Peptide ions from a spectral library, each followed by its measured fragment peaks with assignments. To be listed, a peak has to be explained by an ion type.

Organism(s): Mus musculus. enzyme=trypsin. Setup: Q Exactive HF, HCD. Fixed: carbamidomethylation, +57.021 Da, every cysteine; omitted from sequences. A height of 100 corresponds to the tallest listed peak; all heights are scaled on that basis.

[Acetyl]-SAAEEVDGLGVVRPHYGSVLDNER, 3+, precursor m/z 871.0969
992.005;100 <y18(2+)>
934.492;94 <y17(2+)>
272.124;89 <b3>
849.439;71 <y15(2+)>
201.087;65 <b2>
401.167;63 <b4>
1041.540;61 <y19(2+)>
1106.061;50 <y20(2+)>
183.077;49 <b2-H2O>
530.209;43 <b5>
1170.583;35 <y21(2+)>
418.204;28 <y3>
259.093;24 <int EE>
771.395;18 <y13(2+)>
244.129;15 <a3>
175.119;15 <y1>
721.860;14 <y12(2+)>
330.129;14 <int AEE>
244.093;13 <int NE>
629.278;12 <b6>
905.982;12 <y16(2+)>
820.929;11 <y14(2+)>
1206.101;11 <y22(2+)>
136.076;10 <imm Y>
1097.056;10 <y20-H2O(2+)>
1286.612;9 <y11>
383.156;8 <b4-H2O>
1161.580;8 <y21-H2O(2+)>
889.438;8 <y8>
1052.499;6 <y9>
343.161;6 <int LDN>
801.325;6 <b8>
512.198;6 <b5-H2O>
143.082;6 <int AA>
925.985;4 <y17-NH3(2+)>
983.002;4 <y18-H2O(2+)>
1033.034;4 <y19-NH3(2+)>
254.114;4 <b3-H2O>
643.809;4 <y11(2+)>
804.403;3 <y22(3+)>
173.092;3 <a2>
703.356;3 <b14-NH3(2+)>
373.171;3 <a4>
241.082;3 <int EE-H2O>
Estimated confidence: firm, 99%